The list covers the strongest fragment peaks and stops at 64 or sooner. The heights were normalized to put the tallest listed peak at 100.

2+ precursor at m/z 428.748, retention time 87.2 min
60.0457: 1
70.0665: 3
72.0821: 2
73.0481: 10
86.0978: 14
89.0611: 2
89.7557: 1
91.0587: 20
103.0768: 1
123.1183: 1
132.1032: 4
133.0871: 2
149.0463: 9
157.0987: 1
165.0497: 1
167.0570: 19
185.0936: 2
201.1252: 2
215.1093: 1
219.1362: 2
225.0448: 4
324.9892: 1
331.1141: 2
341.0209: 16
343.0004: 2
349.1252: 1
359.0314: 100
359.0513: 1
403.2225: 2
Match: VGIPSPSSL
Confidence: 45%
Also possible: VGLPSPSSL (prob. 45%)
Measured neutral mass: 855.481 Da
Annotation (first sequence): imm S at 60.0457, imm P at 70.0665, imm V at 72.0821, imm L/I at 86.0978, y(1) at 132.1032, b(2) at 157.0987, y(2)-H2O at 201.1252, y(2) at 219.1362, y(4) at 403.2225

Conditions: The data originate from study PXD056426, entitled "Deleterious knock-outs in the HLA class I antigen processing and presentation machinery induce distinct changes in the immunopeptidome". Sample species: Homo sapiens. The sample: strain: HAP1; material: cultured cells; extract: HLA class I immunopeptides (W6/32 immunoprecipitation). Data were acquired on peptides that had not been treated with a protease. Peptides were fragmented with HCD and the spectra were recorded on Q Exactive HF.